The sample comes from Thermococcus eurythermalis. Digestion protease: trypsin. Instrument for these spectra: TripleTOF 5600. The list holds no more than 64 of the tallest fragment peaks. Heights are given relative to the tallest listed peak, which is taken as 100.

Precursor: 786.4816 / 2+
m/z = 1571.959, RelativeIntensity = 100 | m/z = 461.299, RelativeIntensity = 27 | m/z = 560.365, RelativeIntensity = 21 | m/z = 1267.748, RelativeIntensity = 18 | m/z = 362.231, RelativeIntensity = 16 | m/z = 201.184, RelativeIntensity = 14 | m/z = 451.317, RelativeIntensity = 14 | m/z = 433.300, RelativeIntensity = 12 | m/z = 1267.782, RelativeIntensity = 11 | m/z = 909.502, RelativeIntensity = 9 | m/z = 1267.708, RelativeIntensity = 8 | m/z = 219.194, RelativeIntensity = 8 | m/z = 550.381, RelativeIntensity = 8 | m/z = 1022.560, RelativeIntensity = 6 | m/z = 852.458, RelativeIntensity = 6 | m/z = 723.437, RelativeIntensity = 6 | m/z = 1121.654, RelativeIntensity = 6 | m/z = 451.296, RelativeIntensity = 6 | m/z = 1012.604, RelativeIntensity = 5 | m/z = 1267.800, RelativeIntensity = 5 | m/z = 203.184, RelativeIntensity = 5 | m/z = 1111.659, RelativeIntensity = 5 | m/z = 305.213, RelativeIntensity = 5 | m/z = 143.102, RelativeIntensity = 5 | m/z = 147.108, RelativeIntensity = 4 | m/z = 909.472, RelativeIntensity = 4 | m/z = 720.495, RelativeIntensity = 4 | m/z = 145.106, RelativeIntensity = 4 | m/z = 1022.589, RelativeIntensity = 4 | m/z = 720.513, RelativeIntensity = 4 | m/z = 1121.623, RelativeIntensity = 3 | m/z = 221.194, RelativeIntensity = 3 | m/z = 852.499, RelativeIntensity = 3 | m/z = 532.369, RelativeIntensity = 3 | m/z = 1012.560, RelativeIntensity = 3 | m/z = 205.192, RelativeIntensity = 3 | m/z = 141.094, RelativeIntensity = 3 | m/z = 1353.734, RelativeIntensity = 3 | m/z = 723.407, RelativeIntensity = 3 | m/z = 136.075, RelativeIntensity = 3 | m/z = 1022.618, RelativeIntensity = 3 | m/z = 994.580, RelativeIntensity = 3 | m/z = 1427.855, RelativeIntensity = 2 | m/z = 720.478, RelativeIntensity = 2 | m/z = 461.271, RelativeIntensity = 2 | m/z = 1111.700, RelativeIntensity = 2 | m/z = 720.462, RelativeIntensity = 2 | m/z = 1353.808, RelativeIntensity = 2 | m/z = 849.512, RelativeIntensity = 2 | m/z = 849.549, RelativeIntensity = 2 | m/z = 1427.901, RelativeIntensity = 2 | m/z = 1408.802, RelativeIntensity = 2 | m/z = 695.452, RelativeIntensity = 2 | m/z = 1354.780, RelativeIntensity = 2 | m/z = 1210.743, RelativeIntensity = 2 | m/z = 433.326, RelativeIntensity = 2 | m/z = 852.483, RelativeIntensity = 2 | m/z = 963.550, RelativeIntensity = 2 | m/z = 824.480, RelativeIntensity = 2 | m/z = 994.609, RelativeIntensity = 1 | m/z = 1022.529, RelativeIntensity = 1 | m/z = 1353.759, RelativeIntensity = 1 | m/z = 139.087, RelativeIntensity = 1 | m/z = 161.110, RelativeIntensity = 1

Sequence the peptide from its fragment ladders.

The neutral mass calculated from the precursor m/z 786.4816 and charge 2+ is 1570.949 Da.

y series, read from the C-terminus, starting from water plus a proton (19.018):
y1 451.317: +432.299 = K(+304.21)
y2 550.381: +99.064 = V
y4 720.495: +170.114 = maybe A + V, or G + L/I; order not shown
y5 849.549: +129.054 = E
y6 1012.604: +163.055 = Y
y7 1111.659: +99.055 = V
y8 1210.743: +99.084 = V
End of the y ladder to MH+: 361.21 = G with the terminal +304.21

We read the b series from the N-terminus, starting from a proton (1.007):
b1 362.231: +361.224 = G with the terminal +304.21
b2 461.299: +99.068 = V
b3 560.365: +99.066 = V
b4 723.437: +163.072 = Y
b5 852.483: +129.046 = E
b6 909.502: +57.019 = G
b7 1022.589: +113.087 = L/I
b8 1121.654: +99.065 = V
From the last b ion up to MH+ less water: 432.29 = K(+304.21)

The matched peptide reads (itraq8)-GVVYEGIVK(itraq8) and has a calculated mass of 1570.954 Da. Telling L from I takes more than these masses.

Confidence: very high, 99%
Peak identities: y1 (451.317); y2 (550.381); y4 (720.495); y5 (849.549); y6 (1012.604); y7 (1111.659); y8 (1210.743); b1 (362.231); b2 (461.299); b3 (560.365); b4 (723.437); b5 (852.483); b6 (909.502); b7 (1022.589); b8 (1121.654); y6-H2O (994.580); a2 (433.300); a3 (532.369); a5 (824.480); precursor (1571.959); imm. Y (136.075); whole tag (305.213)